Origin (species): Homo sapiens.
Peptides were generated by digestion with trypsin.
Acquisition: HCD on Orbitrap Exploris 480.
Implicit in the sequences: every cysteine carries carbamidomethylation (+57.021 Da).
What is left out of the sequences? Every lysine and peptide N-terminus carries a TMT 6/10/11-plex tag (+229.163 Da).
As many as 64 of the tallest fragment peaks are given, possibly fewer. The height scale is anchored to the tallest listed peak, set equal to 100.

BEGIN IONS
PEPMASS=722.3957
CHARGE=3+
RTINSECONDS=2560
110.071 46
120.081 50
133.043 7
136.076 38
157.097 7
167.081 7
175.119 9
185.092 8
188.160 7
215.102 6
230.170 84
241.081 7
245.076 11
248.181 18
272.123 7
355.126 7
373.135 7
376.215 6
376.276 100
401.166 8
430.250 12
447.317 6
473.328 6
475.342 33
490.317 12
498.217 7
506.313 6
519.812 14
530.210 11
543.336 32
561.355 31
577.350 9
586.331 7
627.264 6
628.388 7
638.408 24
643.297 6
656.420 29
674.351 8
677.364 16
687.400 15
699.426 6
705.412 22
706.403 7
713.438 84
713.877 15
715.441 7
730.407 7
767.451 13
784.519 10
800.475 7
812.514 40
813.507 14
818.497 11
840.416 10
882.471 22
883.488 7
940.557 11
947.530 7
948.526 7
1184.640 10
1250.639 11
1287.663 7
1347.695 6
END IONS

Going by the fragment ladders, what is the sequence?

The precursor at m/z 722.3957, charge 3+, has a neutral mass of 2164.165 Da.

Starting from water plus a proton (19.018), the y series reads from the C-terminus:
y1 376.276: +357.258 = K(+229.16)
y2 475.342: +99.066 = V
y3 638.408: +163.066 = Y
y4 767.451: +129.043 = E
y5 882.471: +115.020 = D
End of the y ladder to MH+: 1282.70 = residues not identified by this step

From the N-terminus, the b series, with one proton (1.007) as its origin:
b2 430.250: +429.243 = possibly A + E, after taking off the terminal +229.16
b3 543.336: +113.086 = L/I
b4 656.420: +113.084 = L/I
b5 713.438: +57.018 = G
b6 812.514: +99.076 = V
b7 940.557: +128.043 = Q
b9 1184.640: +244.083 = possibly D + E, or M(+15.99) + P

Given the precursor mass, the b ion at 1184.640 and the y ion at 882.471 break bonds that are 99.07 apart: V

What the steps support is <gap 429.243>LLGVQ<gap 244.083>VDEYVK; they leave the rest open. Any L could be I.

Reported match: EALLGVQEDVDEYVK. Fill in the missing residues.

(tmt)-EA weighs 429.243, for the gap of 429.243.
ED weighs 244.070, for the gap of 244.083.
Total: 2164.167 Da calculated, 2164.165 Da from the precursor.

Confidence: firm
Explained peaks: y_1 (376.28), y_2 (475.34), y_3 (638.41), y_4 (767.45), y_5 (882.47), b_2 (430.25), b_3 (543.34), b_4 (656.42), b_5 (713.44), b_6 (812.51), b_7 (940.56), b_9 (1184.64), a_6 (784.52), int(GV) (157.10), int(DV) (215.10), int(ED) (245.08), int(QED-H2O) (355.13), int(QED) (373.14), Imm-Y (136.08), whole tag (230.17)